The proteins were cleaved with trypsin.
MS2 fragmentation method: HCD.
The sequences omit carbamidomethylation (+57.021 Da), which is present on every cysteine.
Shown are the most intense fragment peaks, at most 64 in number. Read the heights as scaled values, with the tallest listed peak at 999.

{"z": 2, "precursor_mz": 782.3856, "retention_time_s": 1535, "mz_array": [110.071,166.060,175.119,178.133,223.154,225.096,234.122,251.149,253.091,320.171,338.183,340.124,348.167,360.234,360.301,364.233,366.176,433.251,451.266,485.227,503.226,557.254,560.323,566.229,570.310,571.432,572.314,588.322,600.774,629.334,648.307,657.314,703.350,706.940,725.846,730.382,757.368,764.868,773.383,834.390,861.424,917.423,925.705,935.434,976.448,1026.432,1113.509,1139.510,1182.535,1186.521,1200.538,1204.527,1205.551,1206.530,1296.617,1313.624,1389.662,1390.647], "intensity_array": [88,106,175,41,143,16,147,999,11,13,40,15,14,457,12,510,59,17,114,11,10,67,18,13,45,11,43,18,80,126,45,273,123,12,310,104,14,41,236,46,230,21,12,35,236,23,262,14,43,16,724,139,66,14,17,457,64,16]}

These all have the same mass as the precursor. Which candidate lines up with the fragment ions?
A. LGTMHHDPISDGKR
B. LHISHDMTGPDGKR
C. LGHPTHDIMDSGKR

Answer: B

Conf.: confident, 99%
Peak identities: 110.07 (Imm-H), 175.12 (y1), 223.15 (a2), 225.10 (SH internal), 251.15 (b2), 253.09 (HD internal), 320.17 (HIS-H2O internal), 338.18 (HIS internal), 340.12 (SHD internal), 360.23 (y3), 364.23 (b3), 433.25 (b4-H2O), 451.27 (b4), 557.25 (y10++), 570.31 (b5-H2O), 572.31 (y5), 588.32 (b5), 600.77 (y11++), 629.33 (y6), 648.31 (y12-H2O++), 657.31 (y12++), 703.35 (b6), 725.85 (y13++), 730.38 (y7), 773.38 (prec-H2O++), 834.39 (b7), 861.42 (y8), 917.42 (b8-H2O), 935.43 (b8), 976.45 (y9), 1113.51 (y10), 1182.54 (y11-H2O), 1186.52 (b11-H2O), 1200.54 (y11), 1204.53 (b11), 1313.62 (y12), 1389.66 (b13)